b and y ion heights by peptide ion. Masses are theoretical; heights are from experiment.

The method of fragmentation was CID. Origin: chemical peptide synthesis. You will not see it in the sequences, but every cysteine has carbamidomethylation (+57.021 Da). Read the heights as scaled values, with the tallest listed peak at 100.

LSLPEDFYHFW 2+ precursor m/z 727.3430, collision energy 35
(1340.5946, 2) [y10];
(1253.5626, 5) [y9];
(1249.5887, 5) [b10];
(1140.4785, 100) [y8];
(1102.5204, 4) [b9];
(1043.4258, 4) [y7];
(965.4615, 2) [b8];
(914.3832, 8) [y6];
(802.3981, 2) [b7];
(799.3562, 8) [y5];
(670.8010, 2) [y10^2];
(655.3297, 3) [b6];
(652.2878, 8) [y4];
(627.2849, 57) [y9^2];
(625.2980, 4) [b10^2];
(570.7429, 66) [y8^2];
(540.3028, 2) [b5];
(522.2165, 1) [y7^2];
(489.2245, 7) [y3];
(352.1656, 4) [y2];
(314.2074, 1) [b3]

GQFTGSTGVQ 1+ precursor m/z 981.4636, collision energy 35
(835.3945, 100) [b9];
(796.3835, 46) [y8];
(736.3260, 15) [b8];
(679.3046, 21) [b7];
(649.3151, 27) [y7];
(578.2569, 4) [b6];
(548.2675, 23) [y6];
(491.2460, 6) [y5];
(404.2140, 10) [y4]

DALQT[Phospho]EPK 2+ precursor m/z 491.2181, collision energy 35
(835.3234, 2) [b7];
(795.3648, 42) [y6];
(738.2706, 11) [b6];
(682.2808, 77) [y5];
(609.2280, 3) [b5];
(554.2222, 40) [y4];
(433.7046, 59) [y7^2];
(428.2140, 25) [b4];
(398.1860, 100) [y6^2];
(373.2082, 18) [y3];
(341.6440, 5) [y5^2];
(300.1554, 39) [b3];
(244.1656, 31) [y2];
(187.0713, 31) [b2];
(147.1128, 2) [y1]

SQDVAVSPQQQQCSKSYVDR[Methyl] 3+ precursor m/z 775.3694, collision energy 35
(1055.0051, 48) [y18^2];
(997.4916, 16) [y17^2];
(947.9575, 69) [y16^2];
(912.4421, 48) [b9];
(862.9047, 100) [y14^2];
(819.3887, 28) [y13^2];
(706.8330, 2) [y11^2];
(687.3308, 5) [b7];
(653.3253, 2) [y5];
(642.8037, 2) [y10^2];
(600.2988, 13) [b6];
(566.2933, 1) [y4];
(514.7451, 2) [y8^2];
(501.2303, 7) [b5];
(430.1932, 6) [b4];
(331.1248, 6) [b3]

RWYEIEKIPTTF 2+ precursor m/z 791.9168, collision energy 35
(1118.5994, 100) [b8];
(1005.5153, 21) [b7];
(948.5400, 2) [y8];
(877.4203, 16) [b6];
(835.4560, 2) [y7];
(748.3777, 10) [b5];
(709.3774, 11) [b11^2];
(706.4134, 4) [y6];
(658.8535, 5) [b10^2];
(635.2936, 11) [b4];
(608.3297, 5) [b9^2];
(578.3184, 7) [y5];
(559.8033, 6) [b8^2];
(506.2510, 2) [b3];
(465.2344, 44) [y4];
(439.2138, 2) [b6^2];
(368.1816, 1) [y3];
(267.1339, 9) [y2]

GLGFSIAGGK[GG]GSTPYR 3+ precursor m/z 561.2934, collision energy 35
(1036.5171, 1) [y9];
(760.3988, 2) [b9];
(756.3837, 100) [y14^2];
(754.3806, 1) [b15^2];
(727.8730, 23) [y13^2];
(703.3774, 3) [b8];
(680.3362, 13) [y6];
(672.8489, 2) [b14^2];
(654.3387, 32) [y12^2];
(646.3559, 4) [b7];
(624.3226, 5) [b13^2];
(623.3148, 4) [y5];
(610.8228, 11) [y11^2];
(575.3188, 3) [b6];
(554.2807, 9) [y10^2];
(536.2827, 11) [y4];
(530.2827, 5) [b11^2];
(518.7621, 17) [y9^2];
(501.7720, 8) [b10^2];
(490.2514, 6) [y8^2];
(462.2347, 6) [b5];
(461.7407, 4) [y7^2];
(435.2350, 14) [y3];
(375.2027, 5) [b4];
(338.1823, 1) [y2];
(228.1343, 3) [b3];
(171.1128, 4) [b2]

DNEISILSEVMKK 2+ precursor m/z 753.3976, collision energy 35
(1276.7181, 6) [y11];
(1231.5875, 5) [b11];
(1147.6755, 23) [y10];
(1100.5470, 2) [b10];
(1034.5914, 69) [y9];
(1001.4786, 3) [b9];
(947.5594, 15) [y8];
(834.4753, 35) [y7];
(785.4039, 3) [b7];
(721.3913, 100) [y6];
(695.8842, 31) [y12^2];
(680.3448, 16) [b12^2];
(672.3199, 8) [b6];
(638.8627, 15) [y11^2];
(634.3593, 8) [y5];
(574.3414, 18) [y10^2];
(559.2358, 13) [b5];
(517.7994, 6) [y9^2];
(505.3167, 8) [y4];
(474.2834, 3) [y8^2];
(472.2038, 6) [b4];
(406.2483, 6) [y3];
(359.1198, 35) [b3];
(275.2078, 5) [y2];
(230.0771, 10) [b2]